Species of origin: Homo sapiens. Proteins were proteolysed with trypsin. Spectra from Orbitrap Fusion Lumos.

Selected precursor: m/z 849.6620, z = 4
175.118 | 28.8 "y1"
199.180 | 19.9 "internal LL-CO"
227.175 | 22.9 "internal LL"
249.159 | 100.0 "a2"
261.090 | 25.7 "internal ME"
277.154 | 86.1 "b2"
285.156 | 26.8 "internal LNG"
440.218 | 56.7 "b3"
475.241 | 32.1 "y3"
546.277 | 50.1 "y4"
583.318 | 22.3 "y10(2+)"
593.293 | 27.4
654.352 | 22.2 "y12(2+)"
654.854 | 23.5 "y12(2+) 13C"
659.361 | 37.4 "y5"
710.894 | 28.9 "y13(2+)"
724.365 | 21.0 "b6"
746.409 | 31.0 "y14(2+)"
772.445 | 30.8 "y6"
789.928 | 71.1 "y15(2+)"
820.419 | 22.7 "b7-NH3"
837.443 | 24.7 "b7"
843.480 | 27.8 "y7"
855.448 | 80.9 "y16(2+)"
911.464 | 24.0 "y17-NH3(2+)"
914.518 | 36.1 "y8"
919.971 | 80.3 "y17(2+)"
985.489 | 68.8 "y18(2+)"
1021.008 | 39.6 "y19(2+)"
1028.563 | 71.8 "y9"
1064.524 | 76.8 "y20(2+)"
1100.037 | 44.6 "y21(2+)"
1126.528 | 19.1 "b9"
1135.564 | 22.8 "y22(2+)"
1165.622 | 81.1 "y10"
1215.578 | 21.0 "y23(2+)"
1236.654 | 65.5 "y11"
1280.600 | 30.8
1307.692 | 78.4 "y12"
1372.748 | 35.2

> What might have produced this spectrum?
LYYLNGIEC(+57.02)AASAMEMSAIAAHNAALLAYHR
Confidence: 0.99

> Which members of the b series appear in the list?
b2, b3, b6, b7 and b9.

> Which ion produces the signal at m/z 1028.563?
The peak at m/z 1028.563 is y9: the last 9 residues (NAALLAYHR), charge 1+.